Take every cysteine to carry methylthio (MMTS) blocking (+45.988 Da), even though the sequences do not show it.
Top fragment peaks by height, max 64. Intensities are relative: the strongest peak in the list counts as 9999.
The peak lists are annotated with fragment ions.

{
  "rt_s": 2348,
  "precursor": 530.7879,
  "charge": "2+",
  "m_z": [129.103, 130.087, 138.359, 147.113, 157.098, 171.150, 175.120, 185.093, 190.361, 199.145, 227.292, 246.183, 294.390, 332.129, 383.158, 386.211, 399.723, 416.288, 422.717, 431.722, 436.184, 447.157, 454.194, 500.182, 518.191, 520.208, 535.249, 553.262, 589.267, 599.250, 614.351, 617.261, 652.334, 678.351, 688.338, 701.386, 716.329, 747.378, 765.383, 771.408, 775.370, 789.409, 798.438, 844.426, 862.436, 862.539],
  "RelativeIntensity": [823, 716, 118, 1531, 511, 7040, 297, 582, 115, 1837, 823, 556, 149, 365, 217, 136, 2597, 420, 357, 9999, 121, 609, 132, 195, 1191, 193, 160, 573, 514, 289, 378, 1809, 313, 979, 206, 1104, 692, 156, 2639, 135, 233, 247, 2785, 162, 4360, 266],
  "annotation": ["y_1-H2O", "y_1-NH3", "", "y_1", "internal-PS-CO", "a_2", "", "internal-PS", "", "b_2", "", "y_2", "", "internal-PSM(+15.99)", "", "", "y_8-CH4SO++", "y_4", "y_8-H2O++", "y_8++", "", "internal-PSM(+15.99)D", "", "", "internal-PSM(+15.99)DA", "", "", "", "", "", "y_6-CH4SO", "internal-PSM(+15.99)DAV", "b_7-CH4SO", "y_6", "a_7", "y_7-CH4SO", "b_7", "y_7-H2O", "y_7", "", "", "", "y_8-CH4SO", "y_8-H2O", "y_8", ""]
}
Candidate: VVPSM(+15.99)DAVVK (confidence 99%)
PTMs: oxidation on M5 | Formula: C46H81N11O15S | Theoretical neutral mass: 1059.5634 Da | Precursor mass error: -2.1 ppm | Intensity explained: 90% | Bond coverage: 7 of 9 | Observed mass: 1059.561 Da

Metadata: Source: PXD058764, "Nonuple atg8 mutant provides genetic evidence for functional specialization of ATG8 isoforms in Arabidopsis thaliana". Organism: Arabidopsis thaliana. Experimental condition: strain: Col-0; material: seedlings, 7-day-old; extract: streptavidin pull-down of biotinylated proteins, on-bead trypsin digest. The digesting enzyme was trypsin. These are HCD spectra acquired on Orbitrap Exploris 480.